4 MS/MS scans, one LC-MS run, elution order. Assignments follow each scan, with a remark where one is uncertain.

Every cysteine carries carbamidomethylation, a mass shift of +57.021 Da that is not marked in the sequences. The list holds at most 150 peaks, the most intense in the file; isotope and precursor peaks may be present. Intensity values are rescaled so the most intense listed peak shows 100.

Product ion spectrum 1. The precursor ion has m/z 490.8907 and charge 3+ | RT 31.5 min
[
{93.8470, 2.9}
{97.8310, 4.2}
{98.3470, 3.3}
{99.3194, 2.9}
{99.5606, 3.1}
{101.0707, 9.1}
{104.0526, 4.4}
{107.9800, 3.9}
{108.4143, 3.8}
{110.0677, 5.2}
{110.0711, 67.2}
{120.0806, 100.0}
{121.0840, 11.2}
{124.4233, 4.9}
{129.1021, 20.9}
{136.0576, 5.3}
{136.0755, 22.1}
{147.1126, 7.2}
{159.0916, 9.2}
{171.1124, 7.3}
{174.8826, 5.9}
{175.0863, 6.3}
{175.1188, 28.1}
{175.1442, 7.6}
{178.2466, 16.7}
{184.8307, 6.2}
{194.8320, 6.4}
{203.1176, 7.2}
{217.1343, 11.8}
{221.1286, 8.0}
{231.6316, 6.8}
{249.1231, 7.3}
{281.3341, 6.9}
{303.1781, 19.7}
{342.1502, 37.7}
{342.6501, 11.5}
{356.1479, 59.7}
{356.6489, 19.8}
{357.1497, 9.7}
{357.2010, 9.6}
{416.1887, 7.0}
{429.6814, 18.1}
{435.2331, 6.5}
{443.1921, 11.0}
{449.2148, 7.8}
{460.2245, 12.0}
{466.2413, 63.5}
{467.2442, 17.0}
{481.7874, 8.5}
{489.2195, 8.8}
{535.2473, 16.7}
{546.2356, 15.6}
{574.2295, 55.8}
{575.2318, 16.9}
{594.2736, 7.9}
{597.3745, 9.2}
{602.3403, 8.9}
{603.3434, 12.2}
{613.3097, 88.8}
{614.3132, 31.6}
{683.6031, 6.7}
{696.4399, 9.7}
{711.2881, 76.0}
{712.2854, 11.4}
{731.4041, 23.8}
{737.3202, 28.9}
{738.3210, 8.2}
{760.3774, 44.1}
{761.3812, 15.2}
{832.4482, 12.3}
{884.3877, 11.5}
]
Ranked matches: unidentified
Observed mass: 1469.650 Da

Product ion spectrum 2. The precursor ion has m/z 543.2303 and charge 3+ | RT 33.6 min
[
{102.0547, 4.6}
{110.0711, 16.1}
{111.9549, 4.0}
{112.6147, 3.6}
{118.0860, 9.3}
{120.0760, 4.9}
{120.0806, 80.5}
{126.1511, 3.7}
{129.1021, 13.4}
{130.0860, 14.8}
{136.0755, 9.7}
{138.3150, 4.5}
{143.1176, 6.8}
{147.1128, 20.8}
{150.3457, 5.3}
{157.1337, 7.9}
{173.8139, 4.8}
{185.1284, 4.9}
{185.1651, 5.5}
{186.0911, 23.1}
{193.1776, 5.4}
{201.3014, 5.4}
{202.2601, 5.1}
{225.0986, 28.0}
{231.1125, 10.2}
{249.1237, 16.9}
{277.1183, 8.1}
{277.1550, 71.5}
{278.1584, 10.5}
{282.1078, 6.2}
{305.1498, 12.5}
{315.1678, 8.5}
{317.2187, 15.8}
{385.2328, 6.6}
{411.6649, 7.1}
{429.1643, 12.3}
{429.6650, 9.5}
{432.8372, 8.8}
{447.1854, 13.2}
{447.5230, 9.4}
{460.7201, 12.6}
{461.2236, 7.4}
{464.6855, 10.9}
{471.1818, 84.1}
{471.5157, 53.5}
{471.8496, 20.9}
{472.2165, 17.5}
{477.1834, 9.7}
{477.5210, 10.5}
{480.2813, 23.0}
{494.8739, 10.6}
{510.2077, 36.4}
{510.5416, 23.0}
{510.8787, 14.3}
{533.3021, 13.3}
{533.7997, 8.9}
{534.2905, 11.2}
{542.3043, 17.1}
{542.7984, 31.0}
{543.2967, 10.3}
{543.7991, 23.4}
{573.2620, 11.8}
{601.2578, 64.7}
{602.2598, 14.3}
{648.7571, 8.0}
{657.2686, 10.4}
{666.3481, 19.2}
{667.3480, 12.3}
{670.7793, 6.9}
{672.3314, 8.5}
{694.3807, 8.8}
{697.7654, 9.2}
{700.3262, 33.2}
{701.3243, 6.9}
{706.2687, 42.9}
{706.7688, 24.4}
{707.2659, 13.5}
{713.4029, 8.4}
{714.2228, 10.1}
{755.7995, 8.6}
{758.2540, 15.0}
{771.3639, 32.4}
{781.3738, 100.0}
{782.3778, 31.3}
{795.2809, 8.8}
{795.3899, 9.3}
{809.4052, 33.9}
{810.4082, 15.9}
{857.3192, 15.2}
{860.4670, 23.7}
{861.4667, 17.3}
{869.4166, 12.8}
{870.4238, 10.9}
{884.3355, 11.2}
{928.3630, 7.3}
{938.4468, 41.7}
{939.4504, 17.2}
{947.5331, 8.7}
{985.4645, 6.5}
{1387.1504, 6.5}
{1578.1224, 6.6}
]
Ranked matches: {"RGEEEVAVDDTGDVV + a calcium ion in place of two protons (+37.947 Da) (site open)": "highly likely, 90%"}
Observed mass: 1626.669 Da
Interpreted peaks: 102.0547 = imm E, 118.0860 = y1+, 472.2165 = b4+, 573.2620 = a5+, 601.2578 = b5+, 602.2598 = b5+ isotope, 648.7571 = b12++, 672.3314 = a6+, 697.7654 = b13-NH3++, 700.3262 = b6+, 701.3243 = b6+ isotope, 706.2687 = b13++, 706.7688 = b13++ isotope, 707.2659 = b13++ 2nd isotope, 755.7995 = b14++, 758.2540 = y7+, 771.3639 = b7+, 857.3192 = y8+, 928.3630 = y9+, 985.4645 = b9+

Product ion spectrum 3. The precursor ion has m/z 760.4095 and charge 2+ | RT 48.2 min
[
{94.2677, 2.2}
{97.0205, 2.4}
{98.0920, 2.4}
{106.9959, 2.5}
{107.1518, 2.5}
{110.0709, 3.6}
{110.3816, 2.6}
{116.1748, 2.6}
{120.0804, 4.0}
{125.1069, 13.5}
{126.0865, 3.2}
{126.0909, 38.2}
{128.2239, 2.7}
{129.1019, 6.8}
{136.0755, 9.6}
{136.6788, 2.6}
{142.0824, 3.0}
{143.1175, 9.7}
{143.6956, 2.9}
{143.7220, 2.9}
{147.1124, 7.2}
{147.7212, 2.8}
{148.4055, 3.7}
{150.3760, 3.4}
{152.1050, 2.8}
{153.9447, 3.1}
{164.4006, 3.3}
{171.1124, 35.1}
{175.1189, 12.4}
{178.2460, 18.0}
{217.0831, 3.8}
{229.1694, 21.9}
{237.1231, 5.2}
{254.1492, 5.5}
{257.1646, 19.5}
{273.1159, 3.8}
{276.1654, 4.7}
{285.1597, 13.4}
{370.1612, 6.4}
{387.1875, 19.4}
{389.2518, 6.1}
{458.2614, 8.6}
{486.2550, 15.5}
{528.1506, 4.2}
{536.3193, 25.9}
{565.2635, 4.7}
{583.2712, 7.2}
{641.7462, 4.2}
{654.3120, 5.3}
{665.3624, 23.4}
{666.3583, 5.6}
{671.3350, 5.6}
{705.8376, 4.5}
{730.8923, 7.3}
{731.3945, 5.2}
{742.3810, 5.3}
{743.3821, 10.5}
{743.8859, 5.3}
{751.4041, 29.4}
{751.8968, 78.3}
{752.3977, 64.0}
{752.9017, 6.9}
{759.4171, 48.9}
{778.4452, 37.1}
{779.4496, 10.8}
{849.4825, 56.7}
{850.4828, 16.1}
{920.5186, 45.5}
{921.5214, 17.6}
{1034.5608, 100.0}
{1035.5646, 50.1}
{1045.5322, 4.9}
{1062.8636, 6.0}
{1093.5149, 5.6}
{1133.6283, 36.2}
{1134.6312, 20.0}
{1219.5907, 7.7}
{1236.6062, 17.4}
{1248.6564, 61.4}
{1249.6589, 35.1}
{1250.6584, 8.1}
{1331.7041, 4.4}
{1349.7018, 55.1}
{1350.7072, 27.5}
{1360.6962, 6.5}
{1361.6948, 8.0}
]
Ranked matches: {"(+42.01)-KTDVNAAIEFLTR": "highly likely, 85%"}
Share of listed intensity explained: 72%
Observed mass: 1518.804 Da
Interpreted peaks: 120.0804 = imm F, 143.1175 = a1+, 171.1124 = b1+, 175.1189 = y1+, 217.0831 = internal TD, 254.1492 = b2-H2O+, 276.1654 = y2+, 370.1612 = b3-NH3+, 387.1875 = b3+, 389.2518 = y3+, 458.2614 = a4+, 486.2550 = b4+, 536.3193 = y4+, 583.2712 = b5-NH3+, 654.3120 = b6-NH3+, 665.3624 = y5+, 671.3350 = b6+, 751.4041 = parent-H2O++, 751.8968 = parent-NH3++, 752.3977 = parent-NH3++ isotope, 752.9017 = parent-NH3++ 2nd isotope, 778.4452 = y6+, 779.4496 = y6+ isotope, 849.4825 = y7+, 850.4828 = y7+ isotope, 920.5186 = y8+, 921.5214 = y8+ isotope, 1034.5608 = y9+, 1035.5646 = y9+ isotope, 1133.6283 = y10+, 1134.6312 = y10+ isotope, 1248.6564 = y11+, 1249.6589 = y11+ isotope, 1250.6584 = y11+ 2nd isotope, 1331.7041 = y12-H2O+, 1349.7018 = y12+, 1350.7072 = y12+ isotope

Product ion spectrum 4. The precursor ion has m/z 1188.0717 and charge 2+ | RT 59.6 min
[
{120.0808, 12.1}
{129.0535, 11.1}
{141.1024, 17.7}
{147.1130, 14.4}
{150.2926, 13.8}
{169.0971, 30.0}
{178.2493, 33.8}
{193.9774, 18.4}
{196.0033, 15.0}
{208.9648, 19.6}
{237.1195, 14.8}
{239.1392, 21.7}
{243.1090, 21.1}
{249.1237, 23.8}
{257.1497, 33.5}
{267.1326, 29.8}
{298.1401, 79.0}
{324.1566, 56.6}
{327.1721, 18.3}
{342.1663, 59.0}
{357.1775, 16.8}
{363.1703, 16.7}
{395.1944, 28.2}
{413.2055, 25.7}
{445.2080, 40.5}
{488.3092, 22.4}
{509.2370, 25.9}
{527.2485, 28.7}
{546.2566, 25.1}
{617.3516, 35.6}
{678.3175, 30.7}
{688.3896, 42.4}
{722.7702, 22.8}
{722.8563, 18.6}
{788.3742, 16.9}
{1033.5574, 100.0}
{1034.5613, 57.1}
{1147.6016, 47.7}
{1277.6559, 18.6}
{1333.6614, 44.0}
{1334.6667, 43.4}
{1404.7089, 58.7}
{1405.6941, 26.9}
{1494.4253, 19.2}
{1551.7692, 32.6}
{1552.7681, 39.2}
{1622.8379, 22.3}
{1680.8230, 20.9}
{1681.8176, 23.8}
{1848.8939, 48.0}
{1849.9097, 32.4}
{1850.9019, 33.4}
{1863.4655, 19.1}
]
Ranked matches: {"(+42.01)-ELGANPAEFAGENPFTAEIEVK": "less likely, 30%"}
Observed mass: 2374.129 Da
Interpreted peaks: 120.0808 = imm F, 141.1024 = internal PA-CO, 147.1130 = y1+, 169.0971 = internal PA, 243.1090 = internal GAN, 249.1237 = internal FT, 257.1497 = a2+, 267.1326 = b2-H2O+, 298.1401 = internal PAE, 324.1566 = b3-H2O+, 342.1663 = b3+, 395.1944 = b4-H2O+, 413.2055 = b4+, 445.2080 = internal PAEF, 488.3092 = y4+, 509.2370 = b5-H2O+, 527.2485 = b5+, 546.2566 = internal PFTAE, 617.3516 = y5+, 678.3175 = b7-NH3+, 688.3896 = y6+, 1033.5574 = y9+, 1034.5613 = y9+ isotope, 1147.6016 = y10+, 1333.6614 = y12+, 1334.6667 = y12+ isotope, 1404.7089 = y13+, 1551.7692 = y14+, 1552.7681 = y14+ isotope, 1680.8230 = y15+, 1681.8176 = y15+ isotope, 1848.8939 = y17+, 1849.9097 = y17+ isotope, 1850.9019 = y17+ 2nd isotope

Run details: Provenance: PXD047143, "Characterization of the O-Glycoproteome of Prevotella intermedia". Derived from Prevotella intermedia ATCC 25611 = DSM 20706. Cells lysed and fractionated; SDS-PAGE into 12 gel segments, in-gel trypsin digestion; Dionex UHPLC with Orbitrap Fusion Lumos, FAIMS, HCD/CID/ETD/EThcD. Sample conditions: strain: ATCC 25611. Proteins were subjected to digestion with trypsin. The data come from Orbitrap Fusion Lumos.